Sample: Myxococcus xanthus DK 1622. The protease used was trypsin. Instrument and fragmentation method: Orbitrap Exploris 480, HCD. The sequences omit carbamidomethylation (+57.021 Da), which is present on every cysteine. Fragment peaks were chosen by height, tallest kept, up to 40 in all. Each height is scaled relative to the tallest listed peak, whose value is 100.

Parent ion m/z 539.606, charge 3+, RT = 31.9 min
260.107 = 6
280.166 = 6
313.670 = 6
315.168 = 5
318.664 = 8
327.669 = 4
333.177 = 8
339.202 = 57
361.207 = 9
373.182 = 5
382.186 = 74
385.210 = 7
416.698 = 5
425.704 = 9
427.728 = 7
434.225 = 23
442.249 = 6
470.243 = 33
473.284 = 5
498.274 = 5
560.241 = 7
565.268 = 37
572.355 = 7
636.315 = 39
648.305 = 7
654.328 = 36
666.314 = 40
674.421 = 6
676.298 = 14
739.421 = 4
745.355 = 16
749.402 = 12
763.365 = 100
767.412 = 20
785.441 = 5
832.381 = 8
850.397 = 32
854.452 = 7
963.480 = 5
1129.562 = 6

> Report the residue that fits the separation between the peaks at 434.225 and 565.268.
Here the gap is 131.043, a match for methionine (M) with its residue mass of 131.040.

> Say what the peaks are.
260.107 is int. QM; 315.168 is y3-H2O; 333.177 is y3; 339.202 is b3; 373.182 is y7-H2O²⁺; 382.186 is y7²⁺; 385.210 is int. PSLS; 416.698 is y8-H2O²⁺; 425.704 is y8²⁺; 434.225 is y4; 442.249 is a4; 470.243 is b4; 560.241 is int. PTMTE; 565.268 is y5; 636.315 is b6-H2O; 648.305 is y6-H2O; 654.328 is b6; 666.314 is y6; 739.421 is a7; 745.355 is y7-H2O; 749.402 is b7-H2O; 763.365 is y7; 767.412 is b7; 832.381 is y8-H2O; 850.397 is y8; 854.452 is b8; 963.480 is y9; 1129.562 is y11-H2O

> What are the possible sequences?
1) PIQMPSLSPTMTEGK	99%

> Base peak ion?
That peak, m/z 763.365, is y7: the last 7 residues (PTMTEGK), charge 1+.

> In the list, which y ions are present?
y3, y4, y5, y6, y7, y8 and y9.

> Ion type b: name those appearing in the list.
b3, b4, b6, b7 and b8.